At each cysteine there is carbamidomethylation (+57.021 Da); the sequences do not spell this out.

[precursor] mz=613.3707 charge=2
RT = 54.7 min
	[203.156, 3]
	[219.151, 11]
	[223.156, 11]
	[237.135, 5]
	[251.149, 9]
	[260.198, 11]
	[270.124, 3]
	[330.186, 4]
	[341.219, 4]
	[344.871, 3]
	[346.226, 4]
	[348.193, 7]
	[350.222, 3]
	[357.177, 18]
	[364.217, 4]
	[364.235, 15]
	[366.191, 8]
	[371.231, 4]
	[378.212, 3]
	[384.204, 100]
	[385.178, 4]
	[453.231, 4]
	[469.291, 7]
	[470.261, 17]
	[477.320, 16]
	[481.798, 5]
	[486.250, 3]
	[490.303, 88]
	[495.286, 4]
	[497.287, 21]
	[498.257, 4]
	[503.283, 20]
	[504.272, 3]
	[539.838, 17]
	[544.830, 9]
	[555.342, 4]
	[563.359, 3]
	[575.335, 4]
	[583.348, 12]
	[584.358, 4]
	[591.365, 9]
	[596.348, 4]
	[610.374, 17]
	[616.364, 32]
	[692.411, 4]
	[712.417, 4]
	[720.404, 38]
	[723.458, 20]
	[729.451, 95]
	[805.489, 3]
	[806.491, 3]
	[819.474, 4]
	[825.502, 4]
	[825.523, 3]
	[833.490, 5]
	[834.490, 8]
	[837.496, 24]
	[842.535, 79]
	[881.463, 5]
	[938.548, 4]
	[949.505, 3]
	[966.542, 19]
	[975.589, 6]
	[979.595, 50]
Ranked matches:
  FVHILLNELK - very strong
Mods: none | Chemical formula: C59H96N14O14 | Mass error: +3.1 ppm | Matched intensity: 80% | Measured neutral mass: 1224.727 Da
Assigned peaks: 219.151 a2+ | 223.156 int(HI-CO) | 237.135 int(VH) | 251.149 int(HI) | 260.198 y2+ | 341.219 int(LLN) | 350.222 int(VHI) | 357.177 int(LNE) | 364.235 int(HIL) | 366.191 b3-H2O+ | 371.231 y3-H2O+ | 384.204 b3+ | 469.291 a4+ | 470.261 int(LLNE) | 477.320 int(HILL) | 490.303 y8++ | 497.287 b4+ | 503.283 y4+ | 539.838 y9++ | 610.374 b5+ | 616.364 y5+ | 712.417 y6-NH3+ | 723.458 b6+ | 729.451 y6+ | 825.502 y7-NH3+ | 837.496 b7+ | 842.535 y7+ | 938.548 a8+ | 966.542 b8+ | 979.595 y8+

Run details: Sample organism: Adineta vaga. Conditions of this sample: material: whole animal soluble protein extract. Peptides were produced with trypsin as the protease. The data come from timsTOF Pro.